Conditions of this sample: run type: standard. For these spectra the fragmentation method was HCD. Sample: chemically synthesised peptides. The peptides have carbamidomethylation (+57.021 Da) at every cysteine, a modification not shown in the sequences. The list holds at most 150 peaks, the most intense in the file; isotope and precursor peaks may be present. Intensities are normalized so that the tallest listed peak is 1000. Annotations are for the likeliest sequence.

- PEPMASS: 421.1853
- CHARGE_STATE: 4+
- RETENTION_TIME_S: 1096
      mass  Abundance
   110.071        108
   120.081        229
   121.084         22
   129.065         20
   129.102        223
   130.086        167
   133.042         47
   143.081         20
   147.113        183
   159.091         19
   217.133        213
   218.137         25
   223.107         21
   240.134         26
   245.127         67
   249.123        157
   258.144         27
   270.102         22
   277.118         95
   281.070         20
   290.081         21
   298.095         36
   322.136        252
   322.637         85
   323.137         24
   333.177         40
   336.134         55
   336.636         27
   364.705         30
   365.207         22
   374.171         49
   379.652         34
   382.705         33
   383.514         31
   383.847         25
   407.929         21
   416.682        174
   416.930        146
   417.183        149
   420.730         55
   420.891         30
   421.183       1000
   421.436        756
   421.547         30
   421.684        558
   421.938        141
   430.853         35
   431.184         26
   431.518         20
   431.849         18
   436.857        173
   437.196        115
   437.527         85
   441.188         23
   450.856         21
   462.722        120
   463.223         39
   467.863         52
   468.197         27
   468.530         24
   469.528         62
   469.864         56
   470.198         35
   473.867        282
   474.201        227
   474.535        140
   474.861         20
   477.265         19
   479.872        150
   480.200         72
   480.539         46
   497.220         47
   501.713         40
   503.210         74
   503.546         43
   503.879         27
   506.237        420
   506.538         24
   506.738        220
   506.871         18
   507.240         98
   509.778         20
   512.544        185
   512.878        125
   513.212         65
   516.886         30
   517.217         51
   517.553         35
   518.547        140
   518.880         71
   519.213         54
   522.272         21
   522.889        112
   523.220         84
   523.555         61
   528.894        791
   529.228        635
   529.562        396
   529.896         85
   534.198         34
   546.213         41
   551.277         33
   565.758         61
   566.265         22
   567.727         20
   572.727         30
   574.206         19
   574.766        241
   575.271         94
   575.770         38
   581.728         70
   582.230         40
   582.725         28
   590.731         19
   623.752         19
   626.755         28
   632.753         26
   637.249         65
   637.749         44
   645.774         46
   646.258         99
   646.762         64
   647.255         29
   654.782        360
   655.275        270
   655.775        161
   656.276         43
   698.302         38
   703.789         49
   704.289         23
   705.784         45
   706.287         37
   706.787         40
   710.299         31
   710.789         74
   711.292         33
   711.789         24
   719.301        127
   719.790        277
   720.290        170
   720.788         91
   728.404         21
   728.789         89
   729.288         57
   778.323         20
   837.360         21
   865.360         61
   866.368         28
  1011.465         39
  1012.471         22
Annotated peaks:
ion	m/z
y_1	147.113
y_3	333.177
y_5	551.277
y_7^2+	382.705
y_8^2+	462.722
y_9	1011.465
y_9^2+	506.237
y_10^2+	574.766
y_10^3+	383.514
y_11^2+	654.782
y_11^3+	436.857
y_12^2+	719.301
y_12^3+	479.872
y_13^3+	528.894
b_2	245.127
b_3	374.171
b_4	534.198
b_5^2+	336.134
b_6^2+	379.652
b_12^2+	703.789
b_12^3+	469.528
b_13^3+	512.544
y_1-H2O	129.102
y_1-NH3	130.086
y_2-H2O	258.144
y_10-H2O^2+	565.758
y_11-H2O^2+	645.774
y_12-H2O^2+	710.299
y_12-NH3^2+	710.789
a_2	217.133
precursor-H2O^4+	416.682
precursor-NH3^4+	416.930
precursor^4+	421.183
internal FE-CO	249.123
internal CH-CO	270.102
internal FE	277.118
internal EC	290.081
internal CH	298.095
internal FECH	574.206
imm. H	110.071
imm. F	120.081
imm. C(cam)	133.042
imm. F iso1	121.084
a_2 iso1	218.137
b_5^2+ iso1	336.636
y_10^3+ iso1	383.847
precursor-NH3^4+ iso1	417.183
precursor^4+ iso1	421.436
precursor^4+ iso2	421.684
precursor^4+ iso3	421.938
y_8^2+ iso1	463.223
b_12^3+ iso1	469.864
b_12^3+ iso2	470.198
y_9^2+ iso1	506.738
y_9^2+ iso2	507.240
b_13^3+ iso1	512.878
b_13^3+ iso2	513.212
y_13^3+ iso1	529.228
y_13^3+ iso2	529.562
y_13^3+ iso3	529.896
y_10^2+ iso1	575.271
y_10^2+ iso2	575.770
b_12^2+ iso1	704.289
y_12-NH3^2+ iso1	711.292
y_12-NH3^2+ iso2	711.789
y_9 iso1	1012.471
Call: PFECHSCGRAFGEK
Certainty: firm, 99%
Elemental formula: C71H104N22O22S2
Calculated monoisotopic mass: 1680.7137 Da
Intensity explained: 66%
Backbone bonds with an ion: 11 of 13
Neutral mass: 1680.712 Da